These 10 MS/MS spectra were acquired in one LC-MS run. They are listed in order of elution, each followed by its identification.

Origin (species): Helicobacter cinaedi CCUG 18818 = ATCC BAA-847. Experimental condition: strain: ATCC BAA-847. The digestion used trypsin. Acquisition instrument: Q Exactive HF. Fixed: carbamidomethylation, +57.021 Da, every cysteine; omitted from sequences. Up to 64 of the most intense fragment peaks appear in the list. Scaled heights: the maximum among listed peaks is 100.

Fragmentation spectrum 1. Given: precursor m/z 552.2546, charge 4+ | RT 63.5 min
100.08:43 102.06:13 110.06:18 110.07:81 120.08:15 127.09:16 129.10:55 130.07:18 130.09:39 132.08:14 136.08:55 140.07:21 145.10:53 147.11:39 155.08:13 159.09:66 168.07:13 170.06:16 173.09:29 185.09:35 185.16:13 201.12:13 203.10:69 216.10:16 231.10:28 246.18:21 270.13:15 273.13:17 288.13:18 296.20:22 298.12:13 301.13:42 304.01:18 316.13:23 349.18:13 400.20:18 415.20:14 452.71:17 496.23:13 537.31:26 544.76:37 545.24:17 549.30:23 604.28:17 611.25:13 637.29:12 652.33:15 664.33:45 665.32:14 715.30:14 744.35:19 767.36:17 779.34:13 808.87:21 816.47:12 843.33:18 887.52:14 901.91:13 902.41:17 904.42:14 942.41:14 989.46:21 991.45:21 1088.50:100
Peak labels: 147.11 = y1 +K, 246.18 = y2 +V, 537.31 = y4 +YQ, 652.33 = y5 +D, 767.36 = y6 +D, 904.42 = y7 +H, 452.71 = y7++, 991.45 = y8 +S, 496.23 = y8++, 1088.50 = y9 +P, 544.76 = y9++, 744.35 = y12++ +VYH, 808.87 = y13++ +E, 901.91 = y14++ +W, 173.09 = b2 +AT, 611.25 = b15+++, 129.10 = y1-H2O, 130.09 = y1-NH3, 604.28 = y10-H2O++, 155.08 = b2-H2O, 145.10 = a2, 185.09 = PS internal, 203.10 = TT internal, 231.10 = TE internal, 273.13 = YH-CO internal, 288.13 = EW-CO internal, 298.12 = EW-H2O internal, 301.13 = YH internal, 316.13 = EW internal, 400.20 = VYH internal, 415.20 = WEV internal, 102.06 = immonium E, 110.07 = immonium H, 136.08 = immonium Y, 159.09 = immonium W, 902.41 = y14++ M+1
Possible sequences: {"ATTEWEVYHPSHDDYQVK with an M+1 precursor": "99%"}

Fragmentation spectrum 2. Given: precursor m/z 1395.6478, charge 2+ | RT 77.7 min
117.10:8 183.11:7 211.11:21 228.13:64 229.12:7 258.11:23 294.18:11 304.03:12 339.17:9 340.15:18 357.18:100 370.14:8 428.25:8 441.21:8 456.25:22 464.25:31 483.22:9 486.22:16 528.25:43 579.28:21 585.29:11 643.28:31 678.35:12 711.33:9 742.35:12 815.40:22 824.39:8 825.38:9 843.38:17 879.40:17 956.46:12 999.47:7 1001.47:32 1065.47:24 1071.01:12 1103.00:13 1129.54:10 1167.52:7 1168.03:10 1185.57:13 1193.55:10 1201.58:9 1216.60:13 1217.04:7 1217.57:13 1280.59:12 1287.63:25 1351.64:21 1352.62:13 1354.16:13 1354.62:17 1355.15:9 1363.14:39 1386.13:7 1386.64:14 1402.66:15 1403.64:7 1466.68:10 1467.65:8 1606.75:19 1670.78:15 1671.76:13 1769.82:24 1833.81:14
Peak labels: 294.18 = y2 +FK, 441.21 = y3 +M[Oxidation], 528.25 = y4 +S, 643.28 = y5 +D, 742.35 = y6 +V, 879.40 = y7 +H, 1065.47 = y9 +GE, 1193.55 = y10 +K, 1280.59 = y11 +S, 1351.64 = y12 +A, 1466.68 = y13 +D, 1833.81 = y16 +YGF, 1103.00 = y21++, 1167.52 = y22++ +E, 1217.04 = y23++ +V, 228.13 = b2 +VQ, 357.18 = b3 +E, 456.25 = b4 +V, 585.29 = b5 +E, 843.38 = b9, 956.46 = b10 +I, 464.25 = y4-CH4SO, 579.28 = y5-CH4SO, 815.40 = y7-CH4SO, 1001.47 = y9-CH4SO, 1216.60 = y11-CH4SO, 1287.63 = y12-CH4SO, 1402.66 = y13-CH4SO, 1606.75 = y15-CH4SO, 1769.82 = y16-CH4SO, 211.11 = b2-NH3, 339.17 = b3-H2O, 340.15 = b3-NH3, 711.33 = b7-H2O, 825.38 = b9-H2O, 428.25 = a4, 1363.14 = parent-CH4SO++, 1386.13 = parent-H2O++, 1386.64 = parent-NH3++, 229.12 = EV internal, 258.11 = QE internal, 486.22 = QEVE internal
Possible sequences: {"VQEVEGSGGIYGFDASKGEHVDSM[Oxidation]FK with an M+1 precursor": "99%"}

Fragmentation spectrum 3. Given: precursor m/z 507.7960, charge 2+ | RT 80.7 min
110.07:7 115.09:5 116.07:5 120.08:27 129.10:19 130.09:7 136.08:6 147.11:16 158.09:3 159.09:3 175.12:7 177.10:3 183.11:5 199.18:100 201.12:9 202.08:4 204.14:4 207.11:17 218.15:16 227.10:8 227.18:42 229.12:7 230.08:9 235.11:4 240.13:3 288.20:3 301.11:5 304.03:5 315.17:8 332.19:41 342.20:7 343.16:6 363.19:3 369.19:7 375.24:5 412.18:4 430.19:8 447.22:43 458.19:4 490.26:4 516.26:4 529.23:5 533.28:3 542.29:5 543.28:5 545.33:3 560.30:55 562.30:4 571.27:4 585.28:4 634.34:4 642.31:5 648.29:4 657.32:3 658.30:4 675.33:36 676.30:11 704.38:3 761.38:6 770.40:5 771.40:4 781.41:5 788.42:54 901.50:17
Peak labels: 147.11 = y1 +K, 218.15 = y2 +A, 332.19 = y3 +N, 447.22 = y4 +N[Deamidated], 560.30 = y5 +L, 675.33 = y6 +D, 788.42 = y7 +L, 901.50 = y8 +L, 227.18 = b2 +IL, 129.10 = y1-H2O, 130.09 = y1-NH3, 201.12 = y2-NH3, 315.17 = y3-NH3, 430.19 = y4-NH3, 543.28 = y5-NH3, 657.32 = y6-H2O, 658.30 = y6-NH3, 770.40 = y7-H2O, 771.40 = y7-NH3, 199.18 = a2, 202.08 = N[Deamidated]N-CO internal, 229.12 = LD internal, 230.08 = N[Deamidated]N internal, 301.11 = N[Deamidated]NA internal, 342.20 = LLD internal, 343.16 = LN[Deamidated]N internal, 458.19 = DLN[Deamidated]N internal
Possible sequences: {"ILLDLN[Deamidated]NAK": "95%"}

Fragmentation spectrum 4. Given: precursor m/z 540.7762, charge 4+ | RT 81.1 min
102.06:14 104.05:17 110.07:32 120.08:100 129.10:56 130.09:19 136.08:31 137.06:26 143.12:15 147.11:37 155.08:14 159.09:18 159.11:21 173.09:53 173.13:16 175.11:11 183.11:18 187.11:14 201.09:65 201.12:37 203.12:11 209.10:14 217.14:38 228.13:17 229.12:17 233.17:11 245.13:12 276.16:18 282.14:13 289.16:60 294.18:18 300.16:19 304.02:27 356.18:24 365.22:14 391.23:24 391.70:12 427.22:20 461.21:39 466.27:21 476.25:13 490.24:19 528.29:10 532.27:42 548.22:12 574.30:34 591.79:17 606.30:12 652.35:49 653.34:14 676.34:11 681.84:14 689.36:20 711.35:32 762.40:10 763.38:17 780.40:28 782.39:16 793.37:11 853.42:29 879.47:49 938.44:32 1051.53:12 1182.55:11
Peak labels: 147.11 = y1 +K, 294.18 = y2 +F, 391.23 = y3 +P, 528.29 = y4 +H, 938.44 = y8, 1051.53 = y9 +I, 591.79 = y10++ +M, 689.36 = b7, 129.10 = y1-H2O, 130.09 = y1-NH3, 461.21 = y8-NH3++, 183.11 = b2-NH3, 300.16 = IDA internal, 104.05 = immonium M, 110.07 = immonium H, 120.08 = immonium F
Possible sequences: {"KAVDAGFTSVMIDASHHPFK with an M+2 precursor": "90%"}

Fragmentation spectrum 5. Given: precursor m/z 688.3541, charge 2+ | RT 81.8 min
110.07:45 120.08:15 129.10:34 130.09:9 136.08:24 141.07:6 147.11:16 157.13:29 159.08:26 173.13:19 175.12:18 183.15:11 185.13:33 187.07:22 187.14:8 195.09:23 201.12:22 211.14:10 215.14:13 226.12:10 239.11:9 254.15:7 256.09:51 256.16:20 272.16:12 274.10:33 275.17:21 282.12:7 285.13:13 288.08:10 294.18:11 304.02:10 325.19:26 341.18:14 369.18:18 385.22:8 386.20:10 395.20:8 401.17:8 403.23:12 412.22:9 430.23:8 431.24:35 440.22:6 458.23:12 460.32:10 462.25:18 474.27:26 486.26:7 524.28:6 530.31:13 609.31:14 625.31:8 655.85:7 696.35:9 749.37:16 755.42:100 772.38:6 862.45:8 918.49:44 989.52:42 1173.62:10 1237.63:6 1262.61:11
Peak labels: 147.11 = y1 +K, 294.18 = y2 +F, 431.24 = y3 +H, 530.31 = y4 +V, 755.42 = y6 +PQ, 918.49 = y7 +Y, 989.52 = y8 +A, 187.07 = b2 +N[Deamidated]A, 274.10 = b3 +S, 458.23 = b5 +LA, 129.10 = y1-H2O, 130.09 = y1-NH3, 256.09 = b3-H2O, 369.18 = b4-H2O, 440.22 = b5-H2O, 159.08 = a2, 430.23 = a5, 157.13 = LA-CO internal, 173.13 = SL-CO internal, 185.13 = LA internal, 201.12 = SL internal, 226.12 = PQ internal, 285.13 = HF internal, 325.19 = PQV internal, 462.25 = PQVH internal, 609.31 = PQVHF internal, 110.07 = immonium H, 120.08 = immonium F, 136.08 = immonium Y
Possible sequences: {"N[Deamidated]ASLAYPQVHFK": "99%"}

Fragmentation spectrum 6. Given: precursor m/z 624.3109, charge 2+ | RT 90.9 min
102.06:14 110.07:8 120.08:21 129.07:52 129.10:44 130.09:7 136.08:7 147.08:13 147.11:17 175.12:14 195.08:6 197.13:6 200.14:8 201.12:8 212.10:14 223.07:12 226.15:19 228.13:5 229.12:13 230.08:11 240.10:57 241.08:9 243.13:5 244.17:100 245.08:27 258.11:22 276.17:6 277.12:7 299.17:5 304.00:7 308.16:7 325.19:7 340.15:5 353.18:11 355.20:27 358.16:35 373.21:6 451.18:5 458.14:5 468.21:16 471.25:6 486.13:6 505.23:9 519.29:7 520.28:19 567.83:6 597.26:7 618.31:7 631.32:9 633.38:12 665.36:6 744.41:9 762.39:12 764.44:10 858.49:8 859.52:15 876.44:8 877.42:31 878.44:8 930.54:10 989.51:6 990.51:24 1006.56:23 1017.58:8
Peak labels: 147.11 = y1 +K, 244.17 = y2 +P, 373.21 = y3 +Q[Deamidated], 520.28 = y4 +F, 990.51 = y8, 258.11 = b2 +EQ, 129.10 = y1-H2O, 130.09 = y1-NH3, 226.15 = y2-H2O, 355.20 = y3-H2O, 240.10 = b2-H2O, 241.08 = b2-NH3, 353.18 = b3-H2O, 468.21 = b4-H2O, 597.26 = b5-H2O, 102.06 = a1, 340.15 = LDE-H2O internal, 358.16 = LDE internal, 471.25 = LDEI internal, 505.23 = DEIF internal, 120.08 = immonium F
Possible sequences: {"EQLDEIFQ[Deamidated]PK": "99%"}

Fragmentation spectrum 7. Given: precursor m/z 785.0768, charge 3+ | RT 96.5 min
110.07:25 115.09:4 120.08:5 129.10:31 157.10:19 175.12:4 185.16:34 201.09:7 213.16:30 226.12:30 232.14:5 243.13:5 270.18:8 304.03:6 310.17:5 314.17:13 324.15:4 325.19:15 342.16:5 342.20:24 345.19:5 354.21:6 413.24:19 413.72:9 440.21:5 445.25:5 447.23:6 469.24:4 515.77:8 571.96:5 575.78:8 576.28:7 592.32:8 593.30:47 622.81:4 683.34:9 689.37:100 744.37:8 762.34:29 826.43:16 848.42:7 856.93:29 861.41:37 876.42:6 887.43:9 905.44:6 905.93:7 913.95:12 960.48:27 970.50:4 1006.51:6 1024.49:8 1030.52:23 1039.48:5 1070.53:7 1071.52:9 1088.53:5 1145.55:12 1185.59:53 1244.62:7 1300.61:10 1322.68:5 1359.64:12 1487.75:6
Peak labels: 175.12 = y1 +R, 232.14 = y2 +G, 445.25 = y4 +NV, 592.32 = y5 +F, 689.37 = y6 +P, 345.19 = y6++, 826.43 = y7 +H, 413.72 = y7++, 1030.52 = y9 +GF, 515.77 = y9++, 1145.55 = y10 +D, 1244.62 = y11 +V, 622.81 = y11++, 1359.64 = y12 +D, 1487.75 = y13 +K, 744.37 = y13++, 856.93 = y15++ +PQ, 913.95 = y16++ +N, 970.50 = y17++ +I, 1070.53 = y19++ +EA, 213.16 = b2 +VL, 342.20 = b3 +E, 413.24 = b4 +A, 1322.68 = b12, 848.42 = y15-NH3++, 905.44 = y16-NH3++, 185.16 = a2, 129.10 = VG-CO internal, 157.10 = VG internal, 201.09 = EA internal, 226.12 = PQ internal, 243.13 = LE internal, 314.17 = LEA internal, 325.19 = INP internal, 342.16 = GFH internal, 354.21 = PQK internal, 469.24 = PQKD internal, 683.34 = PQKDVD internal, 110.07 = immonium H, 120.08 = immonium F
Possible sequences: {"VLEAINPQKDVDGFHPFNVGR with an M+1 precursor": "99%"}

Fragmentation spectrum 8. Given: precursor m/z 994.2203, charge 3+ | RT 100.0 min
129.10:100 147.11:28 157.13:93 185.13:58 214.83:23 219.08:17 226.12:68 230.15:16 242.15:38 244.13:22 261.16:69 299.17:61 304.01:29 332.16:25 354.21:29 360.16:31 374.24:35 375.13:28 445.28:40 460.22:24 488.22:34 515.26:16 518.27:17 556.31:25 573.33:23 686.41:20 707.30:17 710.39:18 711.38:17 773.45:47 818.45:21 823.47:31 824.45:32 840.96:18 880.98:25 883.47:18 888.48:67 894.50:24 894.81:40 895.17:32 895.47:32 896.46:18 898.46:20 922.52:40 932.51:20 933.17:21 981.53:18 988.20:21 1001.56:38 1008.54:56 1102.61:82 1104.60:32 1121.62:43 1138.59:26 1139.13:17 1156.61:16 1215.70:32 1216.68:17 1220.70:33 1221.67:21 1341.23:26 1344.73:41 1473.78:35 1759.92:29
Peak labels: 147.11 = y1 +K, 261.16 = y2 +N, 374.24 = y3 +L, 445.28 = y4 +A, 573.33 = y5 +Q, 686.41 = y6 +I, 773.45 = y7 +S, 888.48 = y8 +D, 1001.56 = y9 +I, 1102.61 = y10 +T, 1215.70 = y11 +L, 1344.73 = y12 +E, 1473.78 = y13 +E, 1341.23 = y24++, 932.51 = y25+++ +N, 185.13 = b2 +AI, 299.17 = b3 +N, 895.47 = b8, 1008.54 = b9 +I, 1121.62 = b10 +I, 1220.70 = b11 +V, 818.45 = b15++, 129.10 = y1-H2O, 244.13 = y2-NH3, 556.31 = y5-NH3, 1104.60 = b10-NH3, 981.53 = b18-NH3++, 157.13 = a2, 988.20 = parent-NH3+++, 226.12 = PQ internal, 230.15 = TK internal, 242.15 = IQ internal, 354.21 = PQK internal, 710.39 = PQKNEI internal
Possible sequences: {"AINPQKNEIIVGTKEELTIDSIQALNK with an M+1 precursor": "99%"}

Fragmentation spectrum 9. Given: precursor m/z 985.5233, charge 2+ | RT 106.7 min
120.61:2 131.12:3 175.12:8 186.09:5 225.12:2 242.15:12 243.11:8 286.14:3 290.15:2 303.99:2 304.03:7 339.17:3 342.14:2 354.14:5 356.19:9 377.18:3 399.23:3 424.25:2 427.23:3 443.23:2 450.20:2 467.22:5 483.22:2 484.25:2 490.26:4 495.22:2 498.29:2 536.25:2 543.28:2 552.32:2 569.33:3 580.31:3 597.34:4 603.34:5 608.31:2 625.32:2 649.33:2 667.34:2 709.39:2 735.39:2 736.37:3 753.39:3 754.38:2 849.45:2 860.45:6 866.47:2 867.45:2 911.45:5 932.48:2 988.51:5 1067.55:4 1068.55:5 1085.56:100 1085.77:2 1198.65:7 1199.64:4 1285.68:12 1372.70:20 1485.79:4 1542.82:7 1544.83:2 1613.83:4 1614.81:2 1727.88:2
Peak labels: 175.12 = y1 +R, 290.15 = y2 +D, 377.18 = y3 +S, 490.26 = y4 +L, 603.34 = y5 +I, 860.45 = y8 +GAE, 988.51 = y10 +GA, 1085.56 = y11 +P, 543.28 = y11++, 1198.65 = y12 +I, 1285.68 = y13 +S, 1372.70 = y14 +S, 1485.79 = y15 +L, 1542.82 = y16 +G, 1613.83 = y17 +A, 1727.88 = y18 +N, 242.15 = b2 +LQ, 356.19 = b3 +N, 427.23 = b4 +A, 484.25 = b5 +G, 597.34 = b6 +L, 1067.55 = y11-H2O, 1068.55 = y11-NH3, 225.12 = b2-NH3, 339.17 = b3-NH3, 467.22 = b5-NH3, 580.31 = b6-NH3, 667.34 = b7-NH3, 753.39 = b8-H2O, 754.38 = b8-NH3, 866.47 = b9-H2O, 867.45 = b9-NH3, 186.09 = NA internal, 243.11 = QN internal, 483.22 = PGAGAE internal
Possible sequences: {"LQNAGLSSIPGAGAEILSDR with an M+1 precursor": "99%"}

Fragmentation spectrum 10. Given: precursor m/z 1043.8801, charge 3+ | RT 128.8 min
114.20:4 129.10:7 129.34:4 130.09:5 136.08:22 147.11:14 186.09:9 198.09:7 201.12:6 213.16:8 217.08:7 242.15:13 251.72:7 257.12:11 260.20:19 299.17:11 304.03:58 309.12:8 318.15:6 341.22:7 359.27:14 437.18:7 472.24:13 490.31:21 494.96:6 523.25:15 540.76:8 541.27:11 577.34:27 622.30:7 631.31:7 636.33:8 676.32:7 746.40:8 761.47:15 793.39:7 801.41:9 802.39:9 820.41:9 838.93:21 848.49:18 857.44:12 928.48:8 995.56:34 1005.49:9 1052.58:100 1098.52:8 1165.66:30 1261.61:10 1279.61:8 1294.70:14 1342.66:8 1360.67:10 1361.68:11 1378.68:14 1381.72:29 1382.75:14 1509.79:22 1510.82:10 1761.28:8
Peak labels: 147.11 = y1 +K, 260.20 = y2 +I, 359.27 = y3 +V, 490.31 = y4 +M, 577.34 = y5 +S, 761.47 = y7 +AL, 848.49 = y8 +S, 995.56 = y9 +F, 1052.58 = y10 +G, 1165.66 = y11 +I, 1294.70 = y12 +E, 1381.72 = y13 +S, 1509.79 = y15 +GA, 201.12 = b2 +LS, 472.24 = b5 +VGD, 857.44 = b9, 928.48 = b10 +A, 1279.61 = b13 +TSY, 1378.68 = b14 +V, 129.10 = y1-H2O, 130.09 = y1-NH3, 746.40 = y15-H2O++, 541.27 = b6-H2O, 1098.52 = b12-H2O, 1261.61 = b13-H2O, 1360.67 = b14-H2O, 1361.68 = b14-NH3, 186.09 = GQ internal, 213.16 = VL internal, 217.08 = SE internal, 242.15 = LQ internal, 257.12 = GQA internal, 299.17 = IGQ internal, 318.15 = SMV internal, 341.22 = VLQ internal, 136.08 = immonium Y
Possible sequences: {"LSVGDSIGQATSYVLQGASEIGFSALSMVIK with an M+1 precursor": "99%"}